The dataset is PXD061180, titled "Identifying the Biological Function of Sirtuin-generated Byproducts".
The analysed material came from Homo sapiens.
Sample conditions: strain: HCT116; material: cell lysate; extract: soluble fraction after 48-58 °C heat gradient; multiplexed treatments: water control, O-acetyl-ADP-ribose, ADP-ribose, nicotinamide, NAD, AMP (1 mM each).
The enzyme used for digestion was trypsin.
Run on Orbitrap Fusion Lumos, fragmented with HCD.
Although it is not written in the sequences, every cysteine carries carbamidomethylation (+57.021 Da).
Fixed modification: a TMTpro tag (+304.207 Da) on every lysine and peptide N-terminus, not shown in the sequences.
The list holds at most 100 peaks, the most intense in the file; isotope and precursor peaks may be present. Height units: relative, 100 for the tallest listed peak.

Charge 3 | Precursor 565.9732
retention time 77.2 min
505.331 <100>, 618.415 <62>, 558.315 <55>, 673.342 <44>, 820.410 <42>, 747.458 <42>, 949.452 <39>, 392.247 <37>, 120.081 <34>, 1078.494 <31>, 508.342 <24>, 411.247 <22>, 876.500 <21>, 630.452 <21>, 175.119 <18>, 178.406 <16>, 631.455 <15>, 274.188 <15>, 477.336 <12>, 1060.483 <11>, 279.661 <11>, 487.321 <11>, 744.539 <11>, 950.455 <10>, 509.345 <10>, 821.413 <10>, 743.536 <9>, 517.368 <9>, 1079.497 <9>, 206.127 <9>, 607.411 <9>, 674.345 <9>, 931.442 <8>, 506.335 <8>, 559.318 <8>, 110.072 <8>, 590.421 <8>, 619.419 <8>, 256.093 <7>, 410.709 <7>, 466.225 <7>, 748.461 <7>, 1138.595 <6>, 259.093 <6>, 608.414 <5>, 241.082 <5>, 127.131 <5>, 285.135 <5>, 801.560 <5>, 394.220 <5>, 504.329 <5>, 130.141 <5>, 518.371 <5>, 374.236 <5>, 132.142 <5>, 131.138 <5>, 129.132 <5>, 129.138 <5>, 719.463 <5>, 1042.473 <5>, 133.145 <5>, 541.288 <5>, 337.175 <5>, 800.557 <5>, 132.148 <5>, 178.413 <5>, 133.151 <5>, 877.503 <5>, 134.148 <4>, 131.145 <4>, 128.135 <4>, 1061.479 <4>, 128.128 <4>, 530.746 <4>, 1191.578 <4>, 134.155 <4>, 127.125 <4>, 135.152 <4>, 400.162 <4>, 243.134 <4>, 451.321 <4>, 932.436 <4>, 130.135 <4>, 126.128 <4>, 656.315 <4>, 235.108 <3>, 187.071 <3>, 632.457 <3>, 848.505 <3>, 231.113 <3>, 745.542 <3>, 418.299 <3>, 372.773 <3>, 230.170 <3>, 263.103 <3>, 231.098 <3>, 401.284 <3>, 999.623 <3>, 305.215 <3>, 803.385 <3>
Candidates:
  SLLEEFDFHVR: 99%
Elemental formula: C72[13C]7H119N17[15N]2O22; Calculated mass: 1694.8953 Da; Error: +1.5 ppm; Bonds covered: 10 of 10; From protein: General vesicular transport factor p115 (USO1, O60763); Protein positions: 129-139; Taxon: Homo sapiens; Specificity: one end was not made by the enzyme
Identified fragments:
110.072  H immonium
120.081  F immonium
126.128  reporter ion
127.125  reporter ion
127.131  reporter ion
128.128  reporter ion
128.135  reporter ion
129.132  reporter ion
129.138  reporter ion
130.135  reporter ion
130.141  reporter ion
131.138  reporter ion
131.145  reporter ion
132.142  reporter ion
132.148  reporter ion
133.145  reporter ion
133.151  reporter ion
134.148  reporter ion
134.155  reporter ion
135.152  reporter ion
175.119  y1
206.127  y3(2+)
231.098  EE-CO internal
235.108  FD-CO internal
241.082  EE-H2O internal
243.134  LE internal
259.093  EE internal
263.103  FD internal
274.188  y2
279.661  y4(2+)
285.135  FH internal
305.215  tag ion
337.175  y5(2+)
392.247  b1
394.220  y3-NH3
400.162  DFH internal
410.709  y6(2+)
411.247  y3
466.225  y7-H2O(2+)
477.336  a2
487.321  b2-H2O
505.331  b2
506.335  b2 13C
530.746  y8-H2O(2+)
541.288  y4-NH3
558.315  y4
559.318  y4 13C
590.421  a3
618.415  b3
619.419  b3 13C
656.315  y5-NH3
673.342  y5
674.345  y5 13C
719.463  a4
747.458  b4
748.461  b4 13C
803.385  y6-NH3
820.410  y6
821.413  y6 13C
848.505  a5
876.500  b5
877.503  b5 13C
931.442  y7-H2O
949.452  y7
950.455  y7 13C
1060.483  y8-H2O
1061.479  y8-H2O 13C
1078.494  y8
1079.497  y8 13C
1138.595  b7
1191.578  y9